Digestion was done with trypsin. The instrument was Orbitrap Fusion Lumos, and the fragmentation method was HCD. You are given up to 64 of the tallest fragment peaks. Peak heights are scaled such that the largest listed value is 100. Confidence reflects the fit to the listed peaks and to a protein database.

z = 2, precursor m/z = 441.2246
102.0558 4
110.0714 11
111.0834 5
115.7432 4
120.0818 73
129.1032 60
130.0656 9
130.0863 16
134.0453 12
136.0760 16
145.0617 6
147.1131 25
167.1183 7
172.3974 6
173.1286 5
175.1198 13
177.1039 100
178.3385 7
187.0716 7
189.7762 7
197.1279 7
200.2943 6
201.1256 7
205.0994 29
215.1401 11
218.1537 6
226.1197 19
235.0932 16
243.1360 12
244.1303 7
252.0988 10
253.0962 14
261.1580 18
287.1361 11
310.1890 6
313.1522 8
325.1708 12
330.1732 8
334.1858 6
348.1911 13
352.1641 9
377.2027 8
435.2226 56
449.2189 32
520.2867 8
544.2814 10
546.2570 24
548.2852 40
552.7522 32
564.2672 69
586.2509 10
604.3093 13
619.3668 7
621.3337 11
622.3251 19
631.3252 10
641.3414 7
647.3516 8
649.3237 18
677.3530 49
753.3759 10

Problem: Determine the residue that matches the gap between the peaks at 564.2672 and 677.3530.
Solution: Between the peaks lies a gap of 113.0858, matching leucine or isoleucine (L/I), for which the residue mass is 113.0841.

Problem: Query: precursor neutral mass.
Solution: 880.435 Da; that is (m/z − 1.00728) times 2.

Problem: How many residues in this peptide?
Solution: The peptide has 8 residues.

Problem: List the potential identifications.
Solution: GFIESSNK (0.99)

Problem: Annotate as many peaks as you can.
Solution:
- E immonium, 102.06
- F immonium, 120.08
- y1-H2O, 129.10
- y1-NH3, 130.09
- y1, 147.11
- a2, 177.10
- b2, 205.10
- IE-CO internal, 215.14
- IE internal, 243.14
- y2-NH3, 244.13
- y2, 261.16
- y6-H2O²⁺, 330.17
- y3, 348.19
- y4, 435.22
- y5-H2O, 546.26
- y5, 564.27
- y6, 677.35

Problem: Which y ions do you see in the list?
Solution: y1, y2, y3, y4, y5 and y6.

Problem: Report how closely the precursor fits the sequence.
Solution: From the calculated m/z, 441.2218, an error of +6.3 ppm follows.

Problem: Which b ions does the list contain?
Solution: b2.

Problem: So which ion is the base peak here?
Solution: The peak at m/z 177.1039 comes from a2, that is, the first 2 residues (GF), charge 1+, minus CO.